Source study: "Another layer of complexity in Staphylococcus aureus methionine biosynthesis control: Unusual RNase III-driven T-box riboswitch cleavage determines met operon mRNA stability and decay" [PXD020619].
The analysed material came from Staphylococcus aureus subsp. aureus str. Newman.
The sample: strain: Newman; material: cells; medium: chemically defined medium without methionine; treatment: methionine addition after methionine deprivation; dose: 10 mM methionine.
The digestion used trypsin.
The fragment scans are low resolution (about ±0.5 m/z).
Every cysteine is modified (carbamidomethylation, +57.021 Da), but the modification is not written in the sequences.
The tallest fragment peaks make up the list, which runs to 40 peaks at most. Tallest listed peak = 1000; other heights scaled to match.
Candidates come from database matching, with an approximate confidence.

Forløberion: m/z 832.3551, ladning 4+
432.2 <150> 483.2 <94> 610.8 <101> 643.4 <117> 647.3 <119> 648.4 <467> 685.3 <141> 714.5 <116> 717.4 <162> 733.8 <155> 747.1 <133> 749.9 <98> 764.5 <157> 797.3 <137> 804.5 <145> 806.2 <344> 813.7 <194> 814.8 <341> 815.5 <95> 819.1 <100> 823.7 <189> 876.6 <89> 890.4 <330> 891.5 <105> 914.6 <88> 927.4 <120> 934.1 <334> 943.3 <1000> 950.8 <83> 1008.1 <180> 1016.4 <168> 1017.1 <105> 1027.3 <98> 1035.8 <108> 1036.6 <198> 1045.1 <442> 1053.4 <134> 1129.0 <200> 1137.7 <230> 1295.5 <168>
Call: QQNEFQDYGQGFGGQQSGQNNSYNNSSNTK
Probability: 90%
Other possibilities: none in contention
Modifications: none | Elemental formula: C136H196N44O55 | Calculated monoisotopic mass: 3325.3893 Da | Intensity explained: 54% | Cleavages seen: 9 of 29 | Source protein: Single-stranded DNA-binding protein (NWMN_0358, A0A0H3K684) | Position in protein: 116-145 | Organism: Staphylococcus aureus | Measured neutral mass: 3325.391 Da
What each peak is:
432.2 y4-NH3
483.2 b4-NH3
647.3 b5
648.4 b11 2+
714.5 y13 2+
890.4 b7
891.5 b7 isotope
914.6 y17 2+
927.4 y8
934.1 y18-H2O 2+
943.3 y18 2+
950.8 b17 2+
1016.4 y19 2+
1045.1 y20 2+
1053.4 b8
1137.7 y22 2+
1295.5 b11